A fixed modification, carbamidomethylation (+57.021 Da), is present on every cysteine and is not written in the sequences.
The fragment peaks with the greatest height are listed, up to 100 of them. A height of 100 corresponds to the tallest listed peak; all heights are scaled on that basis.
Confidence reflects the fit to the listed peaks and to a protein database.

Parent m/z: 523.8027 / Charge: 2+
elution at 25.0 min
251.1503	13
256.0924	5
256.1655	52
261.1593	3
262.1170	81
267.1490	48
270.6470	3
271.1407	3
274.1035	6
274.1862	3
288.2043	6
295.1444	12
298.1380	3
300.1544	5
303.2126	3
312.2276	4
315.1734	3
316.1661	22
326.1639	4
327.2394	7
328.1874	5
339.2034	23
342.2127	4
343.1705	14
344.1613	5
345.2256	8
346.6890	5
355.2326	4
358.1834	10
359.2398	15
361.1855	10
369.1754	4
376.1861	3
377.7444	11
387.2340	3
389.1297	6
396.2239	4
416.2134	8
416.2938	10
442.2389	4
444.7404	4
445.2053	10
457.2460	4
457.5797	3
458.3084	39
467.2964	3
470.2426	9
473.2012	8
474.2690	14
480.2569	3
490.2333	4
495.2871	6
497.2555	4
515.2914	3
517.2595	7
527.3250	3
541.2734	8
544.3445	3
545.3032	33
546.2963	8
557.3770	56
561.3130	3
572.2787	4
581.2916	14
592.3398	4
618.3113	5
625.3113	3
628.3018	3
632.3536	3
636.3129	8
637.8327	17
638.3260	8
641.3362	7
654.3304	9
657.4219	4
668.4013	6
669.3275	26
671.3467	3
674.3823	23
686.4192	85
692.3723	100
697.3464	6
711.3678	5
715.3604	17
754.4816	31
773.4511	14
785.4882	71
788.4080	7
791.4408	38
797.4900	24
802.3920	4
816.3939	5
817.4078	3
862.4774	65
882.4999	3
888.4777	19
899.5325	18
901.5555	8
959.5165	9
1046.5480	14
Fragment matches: 692.37 y6, 862.48 y8, 256.17 b3, 791.44 y7, 545.30 y5, 474.27 y4, 345.23 y3, 327.24 a4, 346.69 y6²⁺, 300.15 int EAV, 396.22 y7²⁺, 355.23 b4, 274.19 y2, 515.29 precursor-NH3²⁺
Best hit: ALAVFAEAVR
Probability: 99%
Other contenders: none
Modifications: none
Molecular formula: C48H79N13O13
Backbone bonds with an ion: 7 of 9
Neutral mass: 1045.591 Da
Order not shown by the fragments: A1-L2, V9-R10
Probable co-eluting peptide: FFIDSADVEEIRK (3+, m/z 523.60): 295.14 b2, 303.21 y2, 674.38 y5, 773.45 y6, 888.48 y7, 959.52 y8, 1046.55 y9

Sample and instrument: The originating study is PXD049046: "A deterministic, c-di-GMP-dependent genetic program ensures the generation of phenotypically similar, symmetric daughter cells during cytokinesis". Species: Myxococcus xanthus. Recorded for this sample: material: cells; treatment: biotin 100 µM and cephalexin 35 µg/ml; time: 4 h; medium: 1% CTT liquid medium; extract: streptavidin enrichment of biotinylated proteins, on-bead tryptic digest. Protease used: trypsin. The mass spectrometer used was Orbitrap Exploris 480, with HCD as the fragmentation method.